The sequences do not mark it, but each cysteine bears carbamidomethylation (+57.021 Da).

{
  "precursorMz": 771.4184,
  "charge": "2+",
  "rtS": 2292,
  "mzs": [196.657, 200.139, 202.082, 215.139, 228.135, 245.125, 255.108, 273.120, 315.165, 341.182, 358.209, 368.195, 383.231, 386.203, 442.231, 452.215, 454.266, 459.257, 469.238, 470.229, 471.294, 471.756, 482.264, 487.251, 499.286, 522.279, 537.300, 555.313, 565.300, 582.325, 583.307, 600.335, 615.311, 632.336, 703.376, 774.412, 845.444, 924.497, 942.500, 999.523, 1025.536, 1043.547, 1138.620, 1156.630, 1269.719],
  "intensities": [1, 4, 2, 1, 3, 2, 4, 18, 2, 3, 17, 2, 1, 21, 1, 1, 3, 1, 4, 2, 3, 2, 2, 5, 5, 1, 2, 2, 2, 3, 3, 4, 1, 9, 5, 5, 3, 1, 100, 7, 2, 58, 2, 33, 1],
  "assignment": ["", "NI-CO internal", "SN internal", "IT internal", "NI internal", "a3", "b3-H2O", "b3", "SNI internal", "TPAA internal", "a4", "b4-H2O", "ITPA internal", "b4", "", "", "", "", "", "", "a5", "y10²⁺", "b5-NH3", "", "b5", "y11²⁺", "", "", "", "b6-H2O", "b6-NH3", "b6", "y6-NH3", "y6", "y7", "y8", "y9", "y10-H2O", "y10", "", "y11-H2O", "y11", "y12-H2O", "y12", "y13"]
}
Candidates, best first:
* ASNIITPAAAPVSSSR, probability 0.99
Matched intensity: 91% | Protein: Arf-GAP domain-containing protein (SMACR_09463, A0A8S8ZI51) | Protein's organism: Sordaria macrospora | Measured neutral mass: 1540.822 Da | Order not shown by the fragments: A1-N3, P11-R16

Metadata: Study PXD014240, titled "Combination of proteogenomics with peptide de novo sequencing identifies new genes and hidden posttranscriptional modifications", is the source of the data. The sample was prepared from Sordaria macrospora. Proteogenomics study refining the genome annotation of the model fungus Sordaria macrospora by combining database searches, six-frame translation and de novo peptide sequencing. Wild-type mycelium was grown in different media (BMM, CM, SWG) and for different times (2 to 7 days) to cover developmental and physiological states, including detection of A-to-I RNA editing events. Recorded for this sample: strain: R19027 (wild type); genotype: wild type; genome: PRJNA391581; material: mycelium; time: 7 days; medium: BMM liquid medium; method: trypsin digestion, pH 8. The digest was prepared with trypsin.